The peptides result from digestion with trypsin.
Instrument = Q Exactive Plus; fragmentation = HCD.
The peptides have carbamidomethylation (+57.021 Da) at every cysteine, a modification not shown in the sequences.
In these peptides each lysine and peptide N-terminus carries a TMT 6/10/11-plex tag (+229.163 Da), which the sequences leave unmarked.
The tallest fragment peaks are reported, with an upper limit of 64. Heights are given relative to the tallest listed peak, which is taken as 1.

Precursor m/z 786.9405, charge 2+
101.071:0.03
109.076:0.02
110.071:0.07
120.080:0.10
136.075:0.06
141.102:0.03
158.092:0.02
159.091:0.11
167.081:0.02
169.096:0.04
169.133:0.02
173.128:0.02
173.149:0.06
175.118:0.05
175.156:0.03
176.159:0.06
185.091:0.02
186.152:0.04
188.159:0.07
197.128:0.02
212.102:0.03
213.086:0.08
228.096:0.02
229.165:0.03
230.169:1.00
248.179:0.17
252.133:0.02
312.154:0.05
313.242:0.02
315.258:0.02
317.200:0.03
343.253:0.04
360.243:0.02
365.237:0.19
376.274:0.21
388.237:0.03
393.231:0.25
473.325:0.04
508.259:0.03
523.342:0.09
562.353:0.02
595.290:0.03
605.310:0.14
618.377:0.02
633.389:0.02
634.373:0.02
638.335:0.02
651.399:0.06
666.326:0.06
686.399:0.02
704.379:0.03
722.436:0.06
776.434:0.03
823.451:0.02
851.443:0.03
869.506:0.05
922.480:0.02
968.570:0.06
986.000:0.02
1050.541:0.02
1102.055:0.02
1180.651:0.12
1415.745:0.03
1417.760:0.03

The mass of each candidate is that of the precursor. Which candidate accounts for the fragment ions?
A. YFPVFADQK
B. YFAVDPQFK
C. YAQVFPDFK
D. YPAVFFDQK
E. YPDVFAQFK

E, i.e. YPDVFAQFK.

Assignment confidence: 0.99
Ion assignments: intact tag = 230.169 | b_1 = 393.231 | y_1 = 376.274 | a_1 = 365.237 | b_3 = 605.310 | y_8 = 1180.651 | imm. F = 120.080 | y_2 = 523.342 | imm. Y = 136.075 | y_4 = 722.436 | y_6 = 968.570 | y_3 = 651.399 | int. PDV = 312.154 | y_5 = 869.506 | b_4 = 704.379 | b_5 = 851.443 | imm. Q = 101.071 | y_3-H2O = 633.389 | b_6 = 922.480 | y_3-NH3 = 634.373 | b_7 = 1050.541 | a_5 = 823.451